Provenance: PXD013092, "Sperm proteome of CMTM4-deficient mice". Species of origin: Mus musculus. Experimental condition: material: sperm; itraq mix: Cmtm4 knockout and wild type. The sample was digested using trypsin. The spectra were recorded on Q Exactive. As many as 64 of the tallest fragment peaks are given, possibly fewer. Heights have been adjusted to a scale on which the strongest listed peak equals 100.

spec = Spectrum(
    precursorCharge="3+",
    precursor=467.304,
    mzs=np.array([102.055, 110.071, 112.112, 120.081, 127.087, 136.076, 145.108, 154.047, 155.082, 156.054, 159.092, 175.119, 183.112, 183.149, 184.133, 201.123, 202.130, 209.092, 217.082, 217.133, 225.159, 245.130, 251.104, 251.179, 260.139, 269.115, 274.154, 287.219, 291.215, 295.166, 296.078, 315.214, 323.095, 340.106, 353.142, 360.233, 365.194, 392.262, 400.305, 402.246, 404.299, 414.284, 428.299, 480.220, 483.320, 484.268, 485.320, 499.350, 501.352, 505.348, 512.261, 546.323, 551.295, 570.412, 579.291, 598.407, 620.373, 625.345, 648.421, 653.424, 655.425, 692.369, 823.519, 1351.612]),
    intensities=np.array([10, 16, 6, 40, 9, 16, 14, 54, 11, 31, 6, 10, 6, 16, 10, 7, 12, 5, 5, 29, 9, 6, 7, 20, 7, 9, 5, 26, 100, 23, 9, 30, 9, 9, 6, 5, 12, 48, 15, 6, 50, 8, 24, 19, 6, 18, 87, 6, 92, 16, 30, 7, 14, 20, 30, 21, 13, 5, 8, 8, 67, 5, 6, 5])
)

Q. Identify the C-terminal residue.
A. Lysine, symbol K.

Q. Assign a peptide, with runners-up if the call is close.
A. [+144.1021]-GILGLGPFPLK[+144.1021] - high, 99%

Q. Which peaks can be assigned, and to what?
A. y1 291.22; y2 404.30; y3 501.35; y3^2 251.18; y4 648.42; b1 202.13; b2 315.21; b3 428.30; b4 485.32; b5 598.41; b6 655.43; a2 287.22; a3 400.31; a5 570.41; int(GP-CO) 127.09; int(GP) 155.08; int(PF-CO) 217.13; int(PF) 245.13; imm F 120.08; cleaved tag 145.11

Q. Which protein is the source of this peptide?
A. Succinyl-CoA:3-ketoacid coenzyme A transferase 2A, mitochondrial (Oxct2a, Q9JJN4), residues 344 to 354; it is shared, with other genes numbering 1.